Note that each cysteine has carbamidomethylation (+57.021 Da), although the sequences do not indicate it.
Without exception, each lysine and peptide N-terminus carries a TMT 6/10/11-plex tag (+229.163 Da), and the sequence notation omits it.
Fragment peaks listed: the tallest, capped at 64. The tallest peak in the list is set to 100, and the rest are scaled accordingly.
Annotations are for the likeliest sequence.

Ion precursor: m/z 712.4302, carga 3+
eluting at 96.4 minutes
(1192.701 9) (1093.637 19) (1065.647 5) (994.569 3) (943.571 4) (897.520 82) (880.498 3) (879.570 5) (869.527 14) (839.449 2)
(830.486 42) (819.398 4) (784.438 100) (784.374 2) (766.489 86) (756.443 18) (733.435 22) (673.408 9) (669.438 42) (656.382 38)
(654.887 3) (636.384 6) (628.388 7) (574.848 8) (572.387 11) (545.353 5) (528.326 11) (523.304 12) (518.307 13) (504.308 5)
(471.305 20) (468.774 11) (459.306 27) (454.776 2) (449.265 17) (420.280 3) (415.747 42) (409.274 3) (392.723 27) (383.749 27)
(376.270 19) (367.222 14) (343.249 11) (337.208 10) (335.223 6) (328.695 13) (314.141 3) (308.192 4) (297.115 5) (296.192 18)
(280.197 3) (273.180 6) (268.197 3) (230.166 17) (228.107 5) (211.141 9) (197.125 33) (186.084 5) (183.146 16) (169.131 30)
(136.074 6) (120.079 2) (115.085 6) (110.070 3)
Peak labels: 376.270 y1 +K, 523.304 y2 +M[+15.9949], 636.384 y3 +I, 733.435 y4 +P, 367.222 y4 2+, 830.486 y5 +P, 415.747 y5 2+, 943.571 y6 +L, 343.249 b1 +L, 471.305 b2 +Q, 528.326 b3 +G, 656.382 b4 +Q, 784.438 b5 +Q, 897.520 b6 +L, 994.569 b7 +P, 1093.637 b8 +V, 1192.701 b9 +V, 459.306 y2-CH4SO, 572.387 y3-CH4SO, 669.438 y4-CH4SO, 335.223 y4-CH4SO 2+, 766.489 y5-CH4SO, 383.749 y5-CH4SO 2+, 879.570 y6-CH4SO, 880.498 b6-NH3, 628.388 a4, 756.443 a5, 869.527 a6, 1065.647 a8, 169.131 int PV-CO, 183.146 int LP-CO, 186.084 int QG, 197.125 int PV, 211.141 int LP, 296.192 int PVV, 308.192 int LPP, 314.141 int QGQ, 409.274 int LPVV, 230.166 whole tag
Assignment: LQGQQLPVVLPPIM[+15.9949]K
Probability correct: 99%
Modified residues: oxidation on M14 | Theoretical neutral mass: 2134.2954 Da | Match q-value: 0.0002 | From protein: Intersectin-2 (Itsn2, Q9Z0R6) | Residues: 90-104 | Species: Mus musculus | Stretches of unproven order: none

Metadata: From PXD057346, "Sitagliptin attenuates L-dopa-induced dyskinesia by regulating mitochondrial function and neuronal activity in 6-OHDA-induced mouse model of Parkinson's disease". The sample was taken from Mus musculus. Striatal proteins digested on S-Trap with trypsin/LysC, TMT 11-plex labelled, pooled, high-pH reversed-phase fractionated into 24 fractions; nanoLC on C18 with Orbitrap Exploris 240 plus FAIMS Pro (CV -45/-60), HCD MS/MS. Experimental condition: run type: fraction series; material: striatum; mixed conditions: vehicle + L-dopa and sitagliptin + L-dopa; fraction: fraction 03. The proteins were cleaved with trypsin. The instrument was Orbitrap Exploris 240, and the fragmentation method was HCD.